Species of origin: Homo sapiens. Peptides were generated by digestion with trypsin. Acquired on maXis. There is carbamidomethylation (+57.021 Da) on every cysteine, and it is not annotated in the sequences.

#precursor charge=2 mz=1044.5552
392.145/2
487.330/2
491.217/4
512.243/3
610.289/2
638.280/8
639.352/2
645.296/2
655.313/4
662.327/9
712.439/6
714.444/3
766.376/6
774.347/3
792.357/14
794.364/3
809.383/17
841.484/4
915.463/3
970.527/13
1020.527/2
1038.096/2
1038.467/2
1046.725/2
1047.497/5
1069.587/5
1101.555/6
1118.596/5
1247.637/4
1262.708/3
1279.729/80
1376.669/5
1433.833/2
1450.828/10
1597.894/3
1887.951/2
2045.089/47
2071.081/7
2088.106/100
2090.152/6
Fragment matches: y4 (487.330) | y6 +PQ (712.439) | y7 +E (841.484) | y8 +E (970.527) | y9 +V (1069.587) | y11 +PL (1279.729) | y12 +K(carb) (1450.828) | y13 +F (1597.894) | b4 (491.217) | b5 +F (638.280) | b6 +K(carb) (809.383) | b9 +PLV (1118.596) | b10 +E (1247.637) | b11 +E (1376.669) | y11-NH3 (1262.708) | b6-NH3 (792.357) | b9-NH3 (1101.555) | a5 (610.289) | p (2088.106) | internal FDE (392.145)
Peptide candidates:
1. VFDEFK(carb)PLVEEPQNLIK, high, 90%
Calculated monoisotopic mass: 2087.0939 Da
Precursor error: +0.9 ppm
Backbone bonds with an ion: 8 of 16
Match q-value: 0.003
Organism: Homo sapiens